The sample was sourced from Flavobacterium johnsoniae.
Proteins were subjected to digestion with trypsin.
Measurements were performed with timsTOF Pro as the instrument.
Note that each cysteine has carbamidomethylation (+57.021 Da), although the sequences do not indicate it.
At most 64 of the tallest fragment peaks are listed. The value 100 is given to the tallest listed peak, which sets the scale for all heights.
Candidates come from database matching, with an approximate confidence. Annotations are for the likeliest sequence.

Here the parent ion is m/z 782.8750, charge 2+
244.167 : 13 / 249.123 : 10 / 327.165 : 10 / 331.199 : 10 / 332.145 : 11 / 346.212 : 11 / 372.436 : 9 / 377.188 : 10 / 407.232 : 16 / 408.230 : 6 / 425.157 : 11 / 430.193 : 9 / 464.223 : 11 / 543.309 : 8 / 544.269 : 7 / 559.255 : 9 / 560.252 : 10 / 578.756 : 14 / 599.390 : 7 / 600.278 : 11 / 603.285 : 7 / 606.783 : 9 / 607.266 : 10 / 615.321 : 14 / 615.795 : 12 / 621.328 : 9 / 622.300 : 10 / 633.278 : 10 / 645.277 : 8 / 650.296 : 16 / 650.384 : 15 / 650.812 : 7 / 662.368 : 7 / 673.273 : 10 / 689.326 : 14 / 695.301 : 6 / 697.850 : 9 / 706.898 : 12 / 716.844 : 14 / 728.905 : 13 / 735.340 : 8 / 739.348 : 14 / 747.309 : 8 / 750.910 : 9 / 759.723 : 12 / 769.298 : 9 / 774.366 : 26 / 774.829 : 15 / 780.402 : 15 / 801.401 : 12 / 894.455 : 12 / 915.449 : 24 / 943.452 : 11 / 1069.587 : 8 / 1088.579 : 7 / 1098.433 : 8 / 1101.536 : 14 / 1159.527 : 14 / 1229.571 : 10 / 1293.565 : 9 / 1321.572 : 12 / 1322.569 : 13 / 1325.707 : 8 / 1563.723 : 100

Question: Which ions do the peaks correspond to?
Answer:
y2: 244.167
y3: 407.232
y5: 615.321
y6: 801.401
y7: 915.449
y8: 1101.536
y9: 1229.571
y11²⁺: 739.348
b4: 464.223
b5: 650.296
b10: 1321.572
y9-NH3²⁺: 606.783
b5-NH3: 633.278
b6-NH3: 747.309
a5: 622.300
precursor-NH3²⁺: 774.366
b10 13C: 1322.569

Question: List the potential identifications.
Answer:
1. STFQWNWAHYPK (confident, 99%)

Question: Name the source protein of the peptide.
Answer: Phosphoribosylformylglycinamidine synthase (purL, A0A1J7BM76), residues 1187 to 1198.

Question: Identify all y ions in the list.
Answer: y2, y3, y5, y6, y7, y8, y9 and y11.